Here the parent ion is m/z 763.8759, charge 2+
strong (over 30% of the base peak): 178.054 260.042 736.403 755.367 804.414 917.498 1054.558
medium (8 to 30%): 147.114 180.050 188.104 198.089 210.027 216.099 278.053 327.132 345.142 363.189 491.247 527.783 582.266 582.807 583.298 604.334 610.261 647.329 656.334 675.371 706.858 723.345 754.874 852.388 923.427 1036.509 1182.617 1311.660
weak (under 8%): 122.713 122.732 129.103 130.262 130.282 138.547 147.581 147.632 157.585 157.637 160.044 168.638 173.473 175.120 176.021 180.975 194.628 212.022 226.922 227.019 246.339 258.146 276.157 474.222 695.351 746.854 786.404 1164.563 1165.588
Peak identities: y1 +K = 147.114 | y2 +E = 276.157 | y3 +S = 363.189 | y4 +Q = 491.247 | y5 +L = 604.334 | y6 +A = 675.371 | y7 +E = 804.414 | y8 +I = 917.498 | y9 +H = 1054.558 | y9++ = 527.783 | y10 +Q = 1182.617 | y11 +E = 1311.660 | y11++ = 656.334 | y12++ +T = 706.858 | b2 +NT = 216.099 | b3 +E = 345.142 | b5 +QH = 610.261 | b6 +I = 723.345 | b7 +E = 852.388 | b8 +A = 923.427 | b9 +L = 1036.509 | b10 +Q = 1164.563 | y1-H2O = 129.103 | y2-H2O = 258.146 | y4-NH3 = 474.222 | y7-H2O = 786.404 | y10-NH3 = 1165.588 | y10-H2O++ = 582.807 | y10-NH3++ = 583.298 | y11-H2O++ = 647.329 | b2-H2O = 198.089 | b3-H2O = 327.132 | a2 = 188.104 | a5 = 582.266 | a6 = 695.351 | p-H2O++ = 754.874 | p-NH3++ = 755.367
Hits:
- NTEQHIEALQSEK [confident]
Modified residues: none; Molecular formula: C63H103N19O25; Calculated monoisotopic mass: 1525.7372 Da; Share of listed intensity explained: 59%; Backbone bonds with an ion: 12 of 12; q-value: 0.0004; Taxon: Kuenenia stuttgartiensis; Stretches of unproven order: none

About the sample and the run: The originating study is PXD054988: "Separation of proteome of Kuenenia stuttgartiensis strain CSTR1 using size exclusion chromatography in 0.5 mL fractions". Organism: Candidatus Kuenenia stuttgartensis. Sample details: run type: fraction series; strain: CSTR1; material: cell extract; extract: size exclusion fraction F4 (0.5 mL); fraction: F4. The enzyme used for digestion was trypsin. Instrument: Orbitrap Fusion; fragmentation: HCD.